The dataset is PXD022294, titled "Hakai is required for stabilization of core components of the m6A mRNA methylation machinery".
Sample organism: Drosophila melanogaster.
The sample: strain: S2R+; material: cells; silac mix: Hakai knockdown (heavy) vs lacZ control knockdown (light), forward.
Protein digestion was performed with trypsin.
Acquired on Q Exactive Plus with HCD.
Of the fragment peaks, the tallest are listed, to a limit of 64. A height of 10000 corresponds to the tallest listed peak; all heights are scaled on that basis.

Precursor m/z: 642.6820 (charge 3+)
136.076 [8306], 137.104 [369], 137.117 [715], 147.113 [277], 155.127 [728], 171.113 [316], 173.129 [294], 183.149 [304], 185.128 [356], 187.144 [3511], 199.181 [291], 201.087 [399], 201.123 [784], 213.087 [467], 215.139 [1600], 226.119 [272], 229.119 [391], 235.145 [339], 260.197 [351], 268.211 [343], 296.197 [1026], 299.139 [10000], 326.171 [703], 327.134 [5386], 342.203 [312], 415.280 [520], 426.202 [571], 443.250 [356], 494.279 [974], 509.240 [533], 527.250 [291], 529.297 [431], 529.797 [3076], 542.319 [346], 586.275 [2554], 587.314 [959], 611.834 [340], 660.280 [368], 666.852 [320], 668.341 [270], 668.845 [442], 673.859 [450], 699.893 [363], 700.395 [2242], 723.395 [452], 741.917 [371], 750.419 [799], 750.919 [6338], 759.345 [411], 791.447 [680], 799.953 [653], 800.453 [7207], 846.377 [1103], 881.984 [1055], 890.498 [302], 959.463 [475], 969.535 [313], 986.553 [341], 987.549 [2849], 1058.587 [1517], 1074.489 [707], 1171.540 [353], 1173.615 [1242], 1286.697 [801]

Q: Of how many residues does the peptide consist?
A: The peptide is 16 residues long.

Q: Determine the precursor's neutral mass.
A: The neutral mass is 1925.024 Da, from (m/z − 1.00728) × 3.

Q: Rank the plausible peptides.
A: YYVTIIDAPGHR(+10)DFIK(+8)
Est. probability: 99%

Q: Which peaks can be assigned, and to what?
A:
136.076,immonium Y
137.117,y1-H2O+
155.127,y1+
173.129,internal VT-CO
187.144,internal TI-CO
201.123,internal VT
215.139,internal TI
226.119,internal APG
229.119,internal ID
268.211,y2+
299.139,a2+
327.134,b2+
342.203,internal IID
415.280,y3+
426.202,b3+
443.250,internal TIID
494.279,y8++
509.240,b4-H2O+
527.250,b4+
529.797,y9++
587.314,y10++
700.395,y12++
741.917,y13-H2O++
750.919,y13++
791.447,y14-H2O++
800.453,y14++
881.984,y15++
890.498,y7+
969.535,y8-H2O+
987.549,y8+
1058.587,y9+
1173.615,y10+
1286.697,y11+

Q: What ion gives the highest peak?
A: What appears at m/z 299.139 is a2+, namely the first 2 residues (YY), charge 1+, minus CO.